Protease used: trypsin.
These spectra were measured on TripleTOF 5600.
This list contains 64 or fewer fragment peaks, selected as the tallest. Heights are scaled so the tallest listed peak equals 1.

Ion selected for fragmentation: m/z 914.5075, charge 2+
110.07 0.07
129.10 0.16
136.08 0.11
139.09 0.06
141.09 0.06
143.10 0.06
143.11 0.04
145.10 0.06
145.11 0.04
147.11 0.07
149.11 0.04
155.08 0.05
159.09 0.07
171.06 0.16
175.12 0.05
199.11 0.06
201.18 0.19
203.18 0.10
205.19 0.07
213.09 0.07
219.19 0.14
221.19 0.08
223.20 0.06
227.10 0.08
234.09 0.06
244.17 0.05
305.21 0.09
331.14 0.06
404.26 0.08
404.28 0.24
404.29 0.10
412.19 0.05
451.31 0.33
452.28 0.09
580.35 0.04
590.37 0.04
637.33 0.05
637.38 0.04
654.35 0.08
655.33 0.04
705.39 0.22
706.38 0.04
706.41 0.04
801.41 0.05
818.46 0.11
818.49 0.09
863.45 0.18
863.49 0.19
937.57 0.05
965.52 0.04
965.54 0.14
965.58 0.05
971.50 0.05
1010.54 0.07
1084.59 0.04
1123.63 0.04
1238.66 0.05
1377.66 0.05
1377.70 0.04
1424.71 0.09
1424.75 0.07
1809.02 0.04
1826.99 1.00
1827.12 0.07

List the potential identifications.
[iTRAQ8plex]-VWDLFPEADK[iTRAQ8plex]
Reliability: confident, 99%

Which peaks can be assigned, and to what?
ion	m/z
immonium W	159.09
b1+	404.28
y1+	451.31
b2+	590.37
y3+	637.38
b3+	705.39
b4+	818.46
y5+	863.49
b5+	965.54
y6+	1010.54
y7+	1123.63
y8+	1238.66
b9+	1377.70
y9+	1424.75

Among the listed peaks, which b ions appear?
b1, b2, b3, b4, b5 and b9.

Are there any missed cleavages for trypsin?
There are none.

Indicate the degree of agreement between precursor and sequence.
The mass error is -1.3 ppm, as the calculated m/z is 914.5087.

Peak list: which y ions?
y1, y3, y5, y6, y7, y8 and y9.